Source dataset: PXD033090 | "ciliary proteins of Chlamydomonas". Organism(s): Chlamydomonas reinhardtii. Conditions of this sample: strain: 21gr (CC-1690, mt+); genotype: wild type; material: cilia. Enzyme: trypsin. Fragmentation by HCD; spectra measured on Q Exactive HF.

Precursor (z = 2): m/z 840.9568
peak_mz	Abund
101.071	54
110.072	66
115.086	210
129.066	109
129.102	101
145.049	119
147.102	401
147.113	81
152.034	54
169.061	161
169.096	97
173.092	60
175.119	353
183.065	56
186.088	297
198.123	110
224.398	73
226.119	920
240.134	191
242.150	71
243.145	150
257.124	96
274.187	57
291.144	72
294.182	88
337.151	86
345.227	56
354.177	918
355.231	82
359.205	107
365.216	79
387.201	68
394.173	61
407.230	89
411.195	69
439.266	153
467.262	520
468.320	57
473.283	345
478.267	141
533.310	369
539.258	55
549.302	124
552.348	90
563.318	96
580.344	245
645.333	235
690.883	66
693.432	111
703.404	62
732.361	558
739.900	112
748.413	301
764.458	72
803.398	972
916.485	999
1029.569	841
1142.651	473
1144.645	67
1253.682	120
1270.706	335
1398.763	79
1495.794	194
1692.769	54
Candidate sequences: {"GQPQQLLLASGDQAVR": "very strong"}
Theoretical neutral mass: 1679.8955 Da | Precursor error: +2.1 ppm | Share of listed intensity explained: 73% | Backbone bonds with an ion: 13 of 15 | From protein: NACHT domain-containing protein (CHLRE_17g723450v5, A0A2K3CQG1) | Protein's organism: Chlamydomonas reinhardtii | Order not shown by the fragments: G1-Q2, G11-D12
Matched peaks:
916.485 → y9
803.398 → y8
226.119 → internal QP
354.177 → internal QPQ
1029.569 → y10
732.361 → y7
467.262 → internal PQQL
1142.651 → y11
175.119 → y1
473.283 → y4
1270.706 → y12
748.413 → y14^2
186.088 → b2
580.344 → internal PQQLL
645.333 → y6
169.061 → b2-NH3
1253.682 → y12-NH3
739.900 → y14-NH3^2
693.432 → internal PQQLLL
198.123 → internal QP-CO
257.124 → internal QQ
563.318 → y11-NH3^2
355.231 → internal QLL
1398.763 → y13
242.150 → internal QL
411.195 → b4
690.883 → y13-H2O^2
394.173 → b4-NH3
274.187 → y2
468.320 → internal QLLL
345.227 → y3
539.258 → b5
101.071 → Q immonium